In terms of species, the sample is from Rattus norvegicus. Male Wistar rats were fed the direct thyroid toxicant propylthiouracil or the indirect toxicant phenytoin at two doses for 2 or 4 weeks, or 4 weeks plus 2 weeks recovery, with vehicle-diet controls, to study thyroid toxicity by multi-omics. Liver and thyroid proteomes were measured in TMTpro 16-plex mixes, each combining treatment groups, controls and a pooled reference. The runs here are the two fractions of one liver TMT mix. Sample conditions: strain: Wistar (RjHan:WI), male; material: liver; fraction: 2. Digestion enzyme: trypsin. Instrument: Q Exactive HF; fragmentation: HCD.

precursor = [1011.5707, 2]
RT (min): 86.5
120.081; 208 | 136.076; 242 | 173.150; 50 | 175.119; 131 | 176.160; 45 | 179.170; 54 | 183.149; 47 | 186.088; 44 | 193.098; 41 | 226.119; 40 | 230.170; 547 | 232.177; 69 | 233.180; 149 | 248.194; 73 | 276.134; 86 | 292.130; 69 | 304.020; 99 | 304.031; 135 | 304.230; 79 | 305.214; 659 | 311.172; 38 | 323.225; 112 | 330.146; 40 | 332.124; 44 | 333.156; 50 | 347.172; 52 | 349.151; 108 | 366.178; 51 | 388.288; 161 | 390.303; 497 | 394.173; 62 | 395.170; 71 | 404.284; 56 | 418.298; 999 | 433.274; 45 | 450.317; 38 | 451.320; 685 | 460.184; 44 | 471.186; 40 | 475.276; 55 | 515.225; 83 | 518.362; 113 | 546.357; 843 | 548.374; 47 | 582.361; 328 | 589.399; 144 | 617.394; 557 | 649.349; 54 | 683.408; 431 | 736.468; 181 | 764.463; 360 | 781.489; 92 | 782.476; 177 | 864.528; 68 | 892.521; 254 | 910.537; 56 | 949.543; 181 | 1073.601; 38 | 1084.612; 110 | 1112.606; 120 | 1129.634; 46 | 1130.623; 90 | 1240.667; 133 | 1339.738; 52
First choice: (tmtpro)-LQAFQGYQVTMK(tmtpro)
ID confidence: very high
Other candidates: none
Modifications: a TMTpro tag on the N-terminus and a TMTpro tag on K12 | Calculated monoisotopic mass: 2021.1265 Da | Precursor error: +0.2 ppm | Bonds covered: 11 of 11 | From protein: Ornithine transcarbamylase, mitochondrial (Otc, P00481) | Observed mass: 2021.127 Da | Stretches of unproven order: none
Explained peaks: 120.081: immonium F, 136.076: immonium Y, 186.088: QG internal, 276.134: FQ internal, 292.130: YQ internal, 305.214: whole tag, 333.156: FQG internal, 347.172: QAF internal, 349.151: QGY internal, 390.303: a(1), 418.298: b(1), 451.320: y(1), 518.362: a(2), 546.357: b(2), 582.361: y(2), 589.399: a(3), 617.394: b(3), 683.408: y(3), 736.468: a(4), 764.463: b(4), 782.476: y(4), 864.528: a(5), 892.521: b(5), 910.537: y(5), 949.543: b(6), 1073.601: y(6), 1084.612: a(7), 1112.606: b(7), 1130.623: y(7), 1240.667: b(8), 1339.738: b(9)